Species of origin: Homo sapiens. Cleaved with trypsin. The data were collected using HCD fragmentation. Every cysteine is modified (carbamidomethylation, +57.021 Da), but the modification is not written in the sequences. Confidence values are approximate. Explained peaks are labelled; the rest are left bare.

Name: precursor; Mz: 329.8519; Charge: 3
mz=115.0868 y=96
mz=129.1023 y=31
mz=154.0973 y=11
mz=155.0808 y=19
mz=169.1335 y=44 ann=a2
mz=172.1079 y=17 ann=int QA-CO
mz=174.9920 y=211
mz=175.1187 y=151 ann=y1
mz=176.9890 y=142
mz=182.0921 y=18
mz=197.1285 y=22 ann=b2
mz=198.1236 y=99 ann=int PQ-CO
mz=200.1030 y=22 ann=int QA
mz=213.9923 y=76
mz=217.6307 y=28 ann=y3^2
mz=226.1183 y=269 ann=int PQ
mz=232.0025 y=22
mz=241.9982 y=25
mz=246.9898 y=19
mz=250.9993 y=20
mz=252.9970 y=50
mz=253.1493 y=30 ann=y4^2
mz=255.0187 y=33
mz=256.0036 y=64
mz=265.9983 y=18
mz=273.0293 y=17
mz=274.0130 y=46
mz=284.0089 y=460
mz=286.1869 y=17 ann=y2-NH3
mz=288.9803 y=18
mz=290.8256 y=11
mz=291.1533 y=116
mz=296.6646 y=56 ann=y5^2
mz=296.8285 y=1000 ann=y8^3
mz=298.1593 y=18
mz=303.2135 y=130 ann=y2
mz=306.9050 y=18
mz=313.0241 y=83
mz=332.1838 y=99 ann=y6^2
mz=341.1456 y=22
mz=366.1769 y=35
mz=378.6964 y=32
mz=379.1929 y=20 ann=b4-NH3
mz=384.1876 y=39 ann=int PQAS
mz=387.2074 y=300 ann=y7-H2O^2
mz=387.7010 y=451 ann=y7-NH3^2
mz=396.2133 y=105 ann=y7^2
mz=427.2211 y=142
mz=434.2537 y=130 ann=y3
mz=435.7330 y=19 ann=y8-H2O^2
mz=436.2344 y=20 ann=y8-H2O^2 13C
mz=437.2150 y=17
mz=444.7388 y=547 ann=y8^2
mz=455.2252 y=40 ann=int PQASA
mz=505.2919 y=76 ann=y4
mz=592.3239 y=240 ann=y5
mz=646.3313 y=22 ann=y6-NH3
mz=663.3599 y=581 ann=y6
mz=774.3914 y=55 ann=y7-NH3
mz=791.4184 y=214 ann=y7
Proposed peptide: VPQASAMKR
Reliability: 0.99
Mods: none; Molecular formula: C41H74N14O12S; Calculated monoisotopic mass: 986.5331 Da; Mass error: +0.7 ppm; Precursor neutral mass: 986.534 Da; Order not fixed by the main ion series: none